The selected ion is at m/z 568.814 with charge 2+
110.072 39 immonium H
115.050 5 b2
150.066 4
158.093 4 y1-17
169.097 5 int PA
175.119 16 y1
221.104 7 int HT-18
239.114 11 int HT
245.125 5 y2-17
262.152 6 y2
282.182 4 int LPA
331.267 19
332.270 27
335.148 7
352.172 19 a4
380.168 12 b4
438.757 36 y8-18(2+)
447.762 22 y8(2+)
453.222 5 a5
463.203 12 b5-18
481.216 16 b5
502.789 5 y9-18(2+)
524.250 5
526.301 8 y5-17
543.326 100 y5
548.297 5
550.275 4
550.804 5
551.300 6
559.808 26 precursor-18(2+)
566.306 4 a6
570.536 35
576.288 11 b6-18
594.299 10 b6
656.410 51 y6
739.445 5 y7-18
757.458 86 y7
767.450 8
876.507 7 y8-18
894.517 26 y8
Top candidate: GGQHTLPALSR, probability 99%
PTMs: none; Monoisotopic mass: 1135.6098 Da; Bonds covered: 7 of 10; Source protein: Regulator of G-protein signaling 3 (RGS3, P49796); Residues: 449-459; Taxon: Homo sapiens; Precursor neutral mass: 1135.613 Da; Residues whose order the peaks leave open: P7-L9

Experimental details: Biological source: Homo sapiens. Digestion enzyme: trypsin. Fragmented using HCD.